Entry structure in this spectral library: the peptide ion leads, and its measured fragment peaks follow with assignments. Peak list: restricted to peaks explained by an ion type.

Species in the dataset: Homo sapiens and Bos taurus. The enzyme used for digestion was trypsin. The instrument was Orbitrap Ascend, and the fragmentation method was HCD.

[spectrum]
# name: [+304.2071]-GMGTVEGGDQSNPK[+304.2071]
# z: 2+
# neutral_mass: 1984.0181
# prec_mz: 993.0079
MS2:
305.212 : 11 = tag ion
362.235 : 8 = b1
451.318 : 11 = y1
493.274 : 12 = b2
548.366 : 100 = y2
550.300 : 6 = b3
662.413 : 11 = y3
722.412 : 5 = a5
749.445 : 12 = y4
750.405 : 23 = b5
879.442 : 32 = b6
975.481 : 8 = b8-18
983.997 : 17 = precursor-18^2
984.495 : 36 = precursor-17^2
1106.577 : 18 = y8
1108.536 : 29 = b9
1235.607 : 8 = y9
1236.606 : 13 = b10
1323.614 : 11 = b11
1437.646 : 36 = b12
1438.651 : 40 = b12 M+1
1492.729 : 7 = y12
Reliability: 99%

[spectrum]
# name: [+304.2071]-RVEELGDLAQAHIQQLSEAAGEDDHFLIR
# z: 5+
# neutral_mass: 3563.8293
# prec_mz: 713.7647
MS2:
175.118 : 73 = y1
343.210 : 47 = y5^2
400.717 : 29 = y6^2
541.965 : 89 = b12^3
548.362 : 79 = y4
551.275 : 55 = y9^2
552.300 : 80 = b7^2
586.793 : 33 = y10^2
608.837 : 28 = b8^2
622.340 : 80 = b14^3
644.374 : 50 = b9^2
665.032 : 74 = b15^3
702.735 : 80 = b16^3
708.389 : 70 = b10^2
743.911 : 100 = b11^2
798.435 : 52 = b19^3
812.454 : 59 = b12^2
1101.531 : 66 = y9
1172.577 : 58 = y10
Reliability: 99%

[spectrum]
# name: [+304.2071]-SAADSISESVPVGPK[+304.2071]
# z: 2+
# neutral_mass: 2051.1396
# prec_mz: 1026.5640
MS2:
305.211 : 5 = tag ion
392.242 : 7 = b1
451.314 : 8 = y1
463.278 : 5 = b2
534.314 : 7 = b3
548.368 : 25 = y2
605.388 : 45 = y3
649.341 : 27 = b4
718.361 : 3 = b5-18
801.508 : 100 = y5
849.459 : 14 = b6
900.579 : 4 = y6
936.487 : 8 = b7
987.608 : 5 = y7
1017.550 : 5 = precursor-18^2
1018.066 : 10 = precursor-17^2
1047.513 : 4 = b8-18
1116.649 : 3 = y8
1117.650 : 3 = y8 M+1
1134.541 : 10 = b9-18
1152.560 : 19 = b9
1223.637 : 4 = a10
1233.614 : 33 = b10-18
1251.632 : 34 = b10
1447.741 : 11 = b12
Reliability: 99%

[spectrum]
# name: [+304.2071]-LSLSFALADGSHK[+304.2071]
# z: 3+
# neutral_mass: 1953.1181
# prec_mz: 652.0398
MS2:
294.690 : 41 = y2^2
305.211 : 47 = tag ion
338.214 : 12 = y3^2
366.717 : 45 = y4^2
418.294 : 23 = b1
451.317 : 100 = y1
459.746 : 17 = y6^2
588.376 : 29 = y2
646.036 : 49 = precursor-18^3
687.432 : 25 = b4-18
705.450 : 21 = b4
732.428 : 27 = y4
847.460 : 32 = y5
923.547 : 46 = b6
1222.697 : 20 = b9
1223.692 : 21 = b9 M+1
Reliability: 99%

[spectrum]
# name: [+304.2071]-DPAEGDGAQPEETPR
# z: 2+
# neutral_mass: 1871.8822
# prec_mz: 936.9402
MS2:
158.093 : 4 = y1-17
175.117 : 5 = y1
227.101 : 3 = int. PE
255.143 : 5 = y2-17
272.172 : 7 = y2
305.214 : 4 = tag ion
373.219 : 11 = y3
420.238 : 100 = b1
502.255 : 7 = y4
588.328 : 7 = b3
717.373 : 9 = b4
728.353 : 13 = y6
889.420 : 21 = b6
927.942 : 15 = precursor-18^2
984.466 : 41 = y9
1145.540 : 12 = b9
1156.525 : 15 = y11
1285.565 : 3 = y12
1453.654 : 87 = y14
1454.656 : 88 = y14 M+1
Reliability: 99%